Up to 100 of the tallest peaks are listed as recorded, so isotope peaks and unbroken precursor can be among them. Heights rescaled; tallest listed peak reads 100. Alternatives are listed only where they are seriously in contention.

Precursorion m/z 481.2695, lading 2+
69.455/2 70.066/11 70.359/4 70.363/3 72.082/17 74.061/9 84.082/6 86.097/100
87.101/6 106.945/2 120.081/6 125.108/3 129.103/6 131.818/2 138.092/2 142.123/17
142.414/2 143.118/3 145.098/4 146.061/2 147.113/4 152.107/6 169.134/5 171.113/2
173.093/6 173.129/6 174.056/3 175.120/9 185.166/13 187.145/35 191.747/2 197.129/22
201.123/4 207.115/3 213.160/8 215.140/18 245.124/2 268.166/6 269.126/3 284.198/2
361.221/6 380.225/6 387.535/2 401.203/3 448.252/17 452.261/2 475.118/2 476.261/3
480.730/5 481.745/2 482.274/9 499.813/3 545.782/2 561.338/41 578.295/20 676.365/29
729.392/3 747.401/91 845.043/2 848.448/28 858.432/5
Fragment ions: 175.120: y1; 361.221: y3; 448.252: y4; 561.338: y5; 676.365: y6; 747.401: y7; 848.448: y8; 215.140: b2; 401.203: b4; 245.124: y2-NH3; 729.392: y7-H2O; 197.129: b2-H2O; 268.166: b3-H2O; 187.145: a2; 145.098: int. TA-CO; 173.093: int. TA; 173.129: int. LS-CO; 201.123: int. LS; 72.082: immonium V; 74.061: immonium T; 86.097: immonium L/I; 87.101: immonium L/I 13C
Match: LTADLSVSR
Conf.: 99%
Molecular formula: C40H72N12O15 | Error: +0.5 ppm | Share of listed intensity explained: 72% | Bonds covered: 7 of 8 | Protein match: Outer membrane receptor for ferrienterochelin and colicins (SAMN05444388_102341, A0A1M5J1B1) | Residues: 391-399

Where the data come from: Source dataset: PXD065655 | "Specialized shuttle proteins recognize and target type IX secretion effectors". This sample is of Flavobacterium johnsoniae origin. Conditions of this sample: strain: CJ1827 (streptomycin-resistant derivative of ATCC 17061); material: cell lysate; medium: Casitone Yeast Extract (CYE); extract: anti-GFP co-immunoprecipitation after DSSO cross-linking. Enzymatic digestion was performed using trypsin. Spectrometer: Q Exactive Plus. Fragments with a clear isotope pattern were recalculated as singly charged ions.